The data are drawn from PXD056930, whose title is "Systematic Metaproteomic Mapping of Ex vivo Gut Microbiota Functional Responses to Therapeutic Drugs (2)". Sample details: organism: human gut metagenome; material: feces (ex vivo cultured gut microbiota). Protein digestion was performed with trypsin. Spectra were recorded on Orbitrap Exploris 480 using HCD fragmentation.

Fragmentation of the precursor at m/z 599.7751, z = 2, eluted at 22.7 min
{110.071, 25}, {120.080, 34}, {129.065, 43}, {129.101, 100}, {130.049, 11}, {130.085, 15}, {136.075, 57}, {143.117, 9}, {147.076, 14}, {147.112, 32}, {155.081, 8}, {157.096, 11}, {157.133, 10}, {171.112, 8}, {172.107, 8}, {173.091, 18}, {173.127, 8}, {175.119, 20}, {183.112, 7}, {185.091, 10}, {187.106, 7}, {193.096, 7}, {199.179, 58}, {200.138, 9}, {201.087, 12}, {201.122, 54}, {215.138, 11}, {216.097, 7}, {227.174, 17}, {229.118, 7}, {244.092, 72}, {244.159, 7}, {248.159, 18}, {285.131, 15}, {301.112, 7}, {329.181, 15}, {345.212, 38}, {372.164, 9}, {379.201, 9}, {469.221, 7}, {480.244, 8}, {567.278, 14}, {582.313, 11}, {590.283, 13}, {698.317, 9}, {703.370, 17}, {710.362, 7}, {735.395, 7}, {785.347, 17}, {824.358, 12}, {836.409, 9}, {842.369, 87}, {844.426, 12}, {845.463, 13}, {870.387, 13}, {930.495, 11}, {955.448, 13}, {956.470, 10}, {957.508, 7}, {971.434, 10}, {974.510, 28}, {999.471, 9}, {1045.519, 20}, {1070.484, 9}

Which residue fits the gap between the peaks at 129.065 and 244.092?
A difference of 115.027 is observed; it matches aspartate (D), residue mass 115.027.

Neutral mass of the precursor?
From (m/z − 1.00728) × 2 we get 1197.536 Da.

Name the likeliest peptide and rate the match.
{"GADIGSMSTMTK": 0.99}

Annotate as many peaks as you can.
b2 129.065
y1-H2O 129.101
y1-NH3 130.085
y1 147.112
a3 216.097
b3 244.092
y2 248.159
y3 379.201
y9-H2O++ 469.221
y4 480.244
y5 567.278
y6 698.317
y7 785.347
y8-H2O 824.358
y8 842.369
y9 955.448
y10 1070.484

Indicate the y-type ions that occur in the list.
y1, y2, y3, y4, y5, y6, y7, y8, y9 and y10.

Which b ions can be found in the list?
b2 and b3.